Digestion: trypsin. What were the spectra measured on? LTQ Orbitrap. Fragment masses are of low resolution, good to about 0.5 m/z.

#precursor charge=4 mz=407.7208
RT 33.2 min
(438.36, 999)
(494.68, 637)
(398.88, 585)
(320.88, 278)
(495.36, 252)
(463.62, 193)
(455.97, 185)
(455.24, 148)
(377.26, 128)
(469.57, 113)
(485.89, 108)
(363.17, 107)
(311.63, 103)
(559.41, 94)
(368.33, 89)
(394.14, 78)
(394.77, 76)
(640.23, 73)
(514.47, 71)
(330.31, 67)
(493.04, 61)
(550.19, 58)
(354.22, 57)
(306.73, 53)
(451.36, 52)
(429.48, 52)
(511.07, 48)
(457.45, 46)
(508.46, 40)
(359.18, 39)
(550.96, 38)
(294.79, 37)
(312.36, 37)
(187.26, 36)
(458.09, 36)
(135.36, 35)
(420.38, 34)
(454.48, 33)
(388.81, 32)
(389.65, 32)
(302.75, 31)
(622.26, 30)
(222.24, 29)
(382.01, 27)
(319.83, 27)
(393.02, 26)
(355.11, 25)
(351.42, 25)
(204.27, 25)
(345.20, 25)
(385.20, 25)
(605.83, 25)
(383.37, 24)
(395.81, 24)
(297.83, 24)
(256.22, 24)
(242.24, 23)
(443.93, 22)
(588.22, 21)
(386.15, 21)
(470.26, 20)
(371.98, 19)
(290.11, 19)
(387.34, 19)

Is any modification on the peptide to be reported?
Yes, report a heavy SILAC label on K2, carbamidomethylation on C3 and a heavy SILAC label on K14.

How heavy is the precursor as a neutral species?
The m/z less the proton mass (1.00728), all multiplied by 4, is 1626.854 Da.

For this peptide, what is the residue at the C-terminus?
Lysine, written K.

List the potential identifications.
SK[+6.0201]C[+57.0215]EELSSLHGQLK[+6.0201]
How sure: 0.99

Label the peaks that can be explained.
y8(2+): 438.36
y9(2+): 494.68
b5(2+): 320.88
b8-H2O(2+) or b12(3+): 455.24
b6(2+) or y3-NH3: 377.26
y9-H2O(2+): 485.89
y10(2+): 559.41
b5: 640.23
a3: 354.22
y4: 451.36
b2: 222.24

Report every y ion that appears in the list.
y4, y8, y9 and y10.

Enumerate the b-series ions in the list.
b2 and b5.

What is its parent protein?
Ribosome-binding protein 1 (Rrbp1, Q99PL5), residues 1134 to 1147 (not unique: other genes encoding it, 1).